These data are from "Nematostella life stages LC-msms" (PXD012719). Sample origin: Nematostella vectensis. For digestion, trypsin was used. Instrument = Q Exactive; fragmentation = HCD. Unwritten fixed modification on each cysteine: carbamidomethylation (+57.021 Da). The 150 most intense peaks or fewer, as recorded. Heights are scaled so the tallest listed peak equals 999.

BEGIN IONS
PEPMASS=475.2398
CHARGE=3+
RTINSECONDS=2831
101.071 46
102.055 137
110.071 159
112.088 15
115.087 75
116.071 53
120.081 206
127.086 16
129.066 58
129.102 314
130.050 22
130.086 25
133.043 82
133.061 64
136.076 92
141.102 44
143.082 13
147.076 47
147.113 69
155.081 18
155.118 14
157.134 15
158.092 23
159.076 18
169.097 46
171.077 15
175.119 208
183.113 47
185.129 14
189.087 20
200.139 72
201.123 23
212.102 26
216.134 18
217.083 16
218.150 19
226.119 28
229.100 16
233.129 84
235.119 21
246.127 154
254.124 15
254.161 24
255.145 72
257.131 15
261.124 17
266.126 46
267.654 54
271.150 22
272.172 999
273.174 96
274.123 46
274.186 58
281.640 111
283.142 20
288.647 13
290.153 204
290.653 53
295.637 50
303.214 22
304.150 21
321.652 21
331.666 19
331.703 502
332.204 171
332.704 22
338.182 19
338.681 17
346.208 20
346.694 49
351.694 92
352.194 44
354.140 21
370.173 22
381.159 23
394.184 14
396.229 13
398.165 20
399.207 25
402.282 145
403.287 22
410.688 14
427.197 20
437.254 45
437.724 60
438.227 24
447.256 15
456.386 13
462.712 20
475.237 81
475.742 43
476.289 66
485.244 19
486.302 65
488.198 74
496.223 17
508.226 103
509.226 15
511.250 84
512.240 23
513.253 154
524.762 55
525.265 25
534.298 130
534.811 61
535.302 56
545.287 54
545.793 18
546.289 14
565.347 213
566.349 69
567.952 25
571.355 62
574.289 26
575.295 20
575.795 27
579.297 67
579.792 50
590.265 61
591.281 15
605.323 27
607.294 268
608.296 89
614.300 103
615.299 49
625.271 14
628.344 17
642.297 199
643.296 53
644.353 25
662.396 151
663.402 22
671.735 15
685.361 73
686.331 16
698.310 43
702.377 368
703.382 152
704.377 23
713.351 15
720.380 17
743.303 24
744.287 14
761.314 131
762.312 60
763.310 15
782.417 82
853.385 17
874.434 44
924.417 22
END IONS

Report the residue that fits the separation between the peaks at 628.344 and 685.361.
A residue mass of 57.021, that of glycine (G), matches the observed gap of 57.017.

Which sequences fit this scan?
1. NRQNEPGGAIDPR, confident, 99%

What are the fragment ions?
mz,ion
101.07,imm Q
102.06,imm E
112.09,imm R-NH3
158.09,y1-NH3
175.12,y1
212.10,PGG internal
254.12,b2-NH3
254.16,y2-H2O
255.15,y2-NH3
257.13,b4++
271.15,b2
272.17,y2
273.17,y2 M+1
321.65,b5++
370.17,b6++
398.17,NEPG internal
399.21,b3
427.20,b8++
462.71,b9++
475.24,prec+++
496.22,b4-NH3
511.25,PGGAID internal
513.25,b4
614.30,a5
615.30,a5 M+1
625.27,b5-NH3
628.34,y6
642.30,b5
643.30,b5 M+1
685.36,y7
782.42,y8
853.39,b8
924.42,b9

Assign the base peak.
The ion y2 accounts for m/z 272.172: the last 2 residues (PR), charge 1+.